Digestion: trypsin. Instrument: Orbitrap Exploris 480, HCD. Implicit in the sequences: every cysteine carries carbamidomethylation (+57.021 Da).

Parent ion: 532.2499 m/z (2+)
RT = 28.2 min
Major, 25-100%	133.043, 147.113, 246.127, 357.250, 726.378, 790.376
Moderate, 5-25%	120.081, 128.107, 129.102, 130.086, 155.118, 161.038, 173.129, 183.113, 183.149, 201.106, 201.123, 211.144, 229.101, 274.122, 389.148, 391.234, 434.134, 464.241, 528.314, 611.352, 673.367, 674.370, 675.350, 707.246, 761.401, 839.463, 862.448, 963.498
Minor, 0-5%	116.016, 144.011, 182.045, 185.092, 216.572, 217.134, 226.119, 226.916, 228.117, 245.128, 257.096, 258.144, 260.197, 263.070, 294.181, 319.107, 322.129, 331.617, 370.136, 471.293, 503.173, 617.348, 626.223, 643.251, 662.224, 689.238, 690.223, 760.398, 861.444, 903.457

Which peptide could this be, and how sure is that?
#1 CLDGTCIPK (confidence 90%)
#2 CLDGTCPIK (confidence 5%)
Two adjacent residues could be the other way round.

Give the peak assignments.
147.11  y1
357.25  y3
675.35  y6
790.38  y7
903.46  y8
274.12  b2
389.15  b3
707.25  b6
129.10  y1-H2O
130.09  y1-NH3
689.24  b6-H2O
133.04  a1
246.13  a2
183.15  int IP-CO
211.14  int IP
319.11  int GTC
434.13  int DGTC

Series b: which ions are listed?
b2, b3 and b6.

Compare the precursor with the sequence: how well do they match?
Theoretical m/z = 532.2492, thus error = +1.4 ppm.

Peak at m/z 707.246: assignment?
Peak m/z 707.246 -> b6: the first 6 residues (CLDGTC), charge 1+.